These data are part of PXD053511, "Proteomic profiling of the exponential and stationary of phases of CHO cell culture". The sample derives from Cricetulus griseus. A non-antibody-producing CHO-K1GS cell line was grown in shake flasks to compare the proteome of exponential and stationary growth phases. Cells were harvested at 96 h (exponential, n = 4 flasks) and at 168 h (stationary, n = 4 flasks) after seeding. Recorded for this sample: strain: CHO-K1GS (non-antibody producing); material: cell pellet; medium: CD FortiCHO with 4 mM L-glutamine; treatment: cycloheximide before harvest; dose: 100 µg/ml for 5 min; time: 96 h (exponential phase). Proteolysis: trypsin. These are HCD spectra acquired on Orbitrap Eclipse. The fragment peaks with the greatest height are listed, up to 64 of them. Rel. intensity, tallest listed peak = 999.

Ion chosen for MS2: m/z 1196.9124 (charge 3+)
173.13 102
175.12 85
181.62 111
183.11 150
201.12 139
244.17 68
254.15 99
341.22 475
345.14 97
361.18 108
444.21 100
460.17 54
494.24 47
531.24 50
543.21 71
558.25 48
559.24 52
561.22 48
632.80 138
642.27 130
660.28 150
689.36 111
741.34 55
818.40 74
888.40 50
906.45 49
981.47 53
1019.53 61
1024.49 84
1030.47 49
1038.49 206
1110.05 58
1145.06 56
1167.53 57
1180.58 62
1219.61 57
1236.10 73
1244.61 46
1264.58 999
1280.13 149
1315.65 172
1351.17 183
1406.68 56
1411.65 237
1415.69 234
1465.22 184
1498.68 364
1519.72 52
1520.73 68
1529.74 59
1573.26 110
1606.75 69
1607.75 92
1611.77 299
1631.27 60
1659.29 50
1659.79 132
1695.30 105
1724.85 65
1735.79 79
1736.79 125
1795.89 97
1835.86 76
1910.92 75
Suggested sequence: VTAGDSEVEAAAQAAGIHDAILSFPEGYETQVGER
Reliability: 0.99
Not ruled out: -
Molecular formula: C154H238N42O57; Calculated mass: 3587.7016 Da; Precursor error: +3.8 ppm; Explained intensity: 77%; Backbone bonds with an ion: 27 of 34; Measured neutral mass: 3587.715 Da; Stretches of unproven order: V1-T2, G4-D5, A15-I17, T30-V32, G33-E34
Matched peaks: 1264.58: y11, 1498.68: y13, 1611.77: y14, 1411.65: y12, 1415.69: y27++, 1038.49: y9, 1465.22: y28++, 1351.17: y26++, 1315.65: y25++, 660.28: b7, 183.11: b2-H2O, 1280.13: y24++, 201.12: b2, 632.80: y11++, 1659.79: y32++ 13C, 642.27: b7-H2O, 689.36: y6, 1573.26: y30++, 361.18: y3, 173.13: a2, 444.21: b5, 254.15: b3-H2O, 1795.89: y16, 345.14: internal-TAGD, 175.12: y1, 1024.49: y18++, 1910.92: y17, 818.40: y7, 1236.10: y23-NH3++, 244.17: a3, 1520.73: y29-H2O++, 1724.85: y15, 1180.58: y22++, 1529.74: y29++, 1167.53: y10, 1145.06: y21++, 1406.68: y27-H2O++, 741.34: b8-H2O, 981.47: y8, 1659.29: y32++, 888.40: b9, 531.24: b6, 1030.47: b11, 1244.61: y23++